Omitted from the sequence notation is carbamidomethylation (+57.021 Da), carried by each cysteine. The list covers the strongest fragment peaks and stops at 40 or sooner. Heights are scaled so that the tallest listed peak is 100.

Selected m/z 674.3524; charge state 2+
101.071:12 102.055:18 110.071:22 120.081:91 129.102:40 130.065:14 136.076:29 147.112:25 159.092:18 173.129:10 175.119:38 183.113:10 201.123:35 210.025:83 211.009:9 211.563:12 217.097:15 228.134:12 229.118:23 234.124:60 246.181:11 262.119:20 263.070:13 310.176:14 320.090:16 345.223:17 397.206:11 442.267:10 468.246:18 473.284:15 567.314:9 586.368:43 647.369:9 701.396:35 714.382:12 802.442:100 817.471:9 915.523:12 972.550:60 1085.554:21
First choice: LN(+0.98)M(+15.99)GITDLQGLR, probability 98%
Monoisotopic mass: 1346.6864 Da; Backbone bonds with an ion: 9 of 11; Precursor neutral mass: 1346.690 Da; Order not shown by the fragments: L1-N2, G10-L11
Labelled peaks: y1 at 175.119 | y3 at 345.223 | y4 at 473.284 | y5 at 586.368 | y6 at 701.396 | y7 at 802.442 | y8 at 915.523 | y9 at 972.550 | b2 at 229.118 | a2 at 201.123 | int. N(+0.98)M(+15.99)G at 320.090 | immonium Q at 101.071

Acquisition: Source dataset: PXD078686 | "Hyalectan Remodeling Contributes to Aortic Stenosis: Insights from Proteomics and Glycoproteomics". Biological source: Homo sapiens. Human aortic valve leaflets from heart transplant donors (controls) and from patients with calcific aortic valve disease, the latter split into noncalcified and calcified regions, were profiled by extracellular matrix proteomics to study hyalectan remodelling. This dataset holds the guanidine hydrochloride (core matrisome) extracts. Sample details: material: aortic valve leaflet; extract: 4 M guanidine hydrochloride extract (core matrisome), deglycosylated. The enzyme used for digestion was trypsin. Instrument used: Q Exactive HF. Fragmentation used: HCD.